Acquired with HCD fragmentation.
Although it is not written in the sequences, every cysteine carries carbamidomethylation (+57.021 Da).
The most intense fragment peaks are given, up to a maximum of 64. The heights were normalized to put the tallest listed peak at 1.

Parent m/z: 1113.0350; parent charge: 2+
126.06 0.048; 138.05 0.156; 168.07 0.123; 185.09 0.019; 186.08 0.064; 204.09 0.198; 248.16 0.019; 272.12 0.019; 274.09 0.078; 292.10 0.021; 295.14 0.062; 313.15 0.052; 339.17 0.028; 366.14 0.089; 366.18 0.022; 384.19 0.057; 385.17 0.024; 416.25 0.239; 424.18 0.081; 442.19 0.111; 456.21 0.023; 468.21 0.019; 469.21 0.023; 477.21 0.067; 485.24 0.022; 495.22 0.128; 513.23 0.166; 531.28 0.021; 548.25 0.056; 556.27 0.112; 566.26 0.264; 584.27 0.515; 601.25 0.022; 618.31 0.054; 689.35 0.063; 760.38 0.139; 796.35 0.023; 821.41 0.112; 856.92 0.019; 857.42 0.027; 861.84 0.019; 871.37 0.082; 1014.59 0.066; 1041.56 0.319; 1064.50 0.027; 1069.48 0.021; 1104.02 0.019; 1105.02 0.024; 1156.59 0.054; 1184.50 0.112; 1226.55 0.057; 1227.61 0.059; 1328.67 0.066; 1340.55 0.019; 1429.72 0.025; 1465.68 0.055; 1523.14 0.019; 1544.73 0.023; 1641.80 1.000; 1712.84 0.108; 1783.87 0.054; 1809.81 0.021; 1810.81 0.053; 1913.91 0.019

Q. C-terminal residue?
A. K, lysine.

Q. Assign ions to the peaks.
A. 248.16 = y2 | 416.25 = y4 | 531.28 = y5 | 618.31 = y6 | 689.35 = y7 | 760.38 = y8 | 1041.56 = y11 | 1156.59 = y12 | 1227.61 = y13 | 1328.67 = y14 | 1429.72 = y15 | 1544.73 = y16 | 1641.80 = y17 | 821.41 = y17^2 | 1712.84 = y18 | 856.92 = y18^2 | 1783.87 = y19 | 313.15 = b4 | 442.19 = b5 | 513.23 = b6 | 584.27 = b7 | 796.35 = b9 | 1069.48 = b12 | 1184.50 = b13 | 1465.68 = b16 | 1809.81 = b20 | 295.14 = b4-H2O | 424.18 = b5-H2O | 495.22 = b6-H2O | 566.26 = b7-H2O | 485.24 = a6 | 556.27 = a7 | 1104.02 = p-H2O^2 | 185.09 = internal PS | 272.12 = internal AEA | 385.17 = internal PSAE | 456.21 = internal PSAEA | 601.25 = internal PDTTAD | 857.42 = y18^2+i

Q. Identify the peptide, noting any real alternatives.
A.
  GPSAEAAPDTTADPAIAASDPATK (confidence 99%)